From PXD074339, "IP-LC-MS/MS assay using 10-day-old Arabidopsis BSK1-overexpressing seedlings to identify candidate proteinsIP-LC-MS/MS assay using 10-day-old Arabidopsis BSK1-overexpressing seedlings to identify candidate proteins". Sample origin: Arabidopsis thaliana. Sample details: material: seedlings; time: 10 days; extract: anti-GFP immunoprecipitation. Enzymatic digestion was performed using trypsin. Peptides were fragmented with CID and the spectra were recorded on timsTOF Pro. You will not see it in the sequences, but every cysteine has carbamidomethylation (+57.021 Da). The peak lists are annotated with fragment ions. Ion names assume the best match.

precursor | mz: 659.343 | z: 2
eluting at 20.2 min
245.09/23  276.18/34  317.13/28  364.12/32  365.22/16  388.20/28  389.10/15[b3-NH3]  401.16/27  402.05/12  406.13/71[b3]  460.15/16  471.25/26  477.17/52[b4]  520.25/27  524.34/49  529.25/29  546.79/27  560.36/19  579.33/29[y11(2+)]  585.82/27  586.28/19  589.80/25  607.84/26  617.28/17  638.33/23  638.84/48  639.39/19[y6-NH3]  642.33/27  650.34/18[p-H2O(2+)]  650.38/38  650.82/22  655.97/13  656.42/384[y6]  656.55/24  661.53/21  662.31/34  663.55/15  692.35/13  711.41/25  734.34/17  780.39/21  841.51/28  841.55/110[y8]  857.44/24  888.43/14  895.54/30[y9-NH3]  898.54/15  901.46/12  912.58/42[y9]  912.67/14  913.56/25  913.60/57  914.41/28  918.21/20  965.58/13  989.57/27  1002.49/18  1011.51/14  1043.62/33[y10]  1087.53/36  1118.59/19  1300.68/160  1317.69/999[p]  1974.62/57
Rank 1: CNMAGKPAVLTR
ID confidence: probable
Modified residues: only the fixed ones
Formula: C54H96N18O16S2
Explained intensity: 56%
Cleavages seen: 5 of 11
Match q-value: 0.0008
Order taken from the database: G5-K6, P7-R12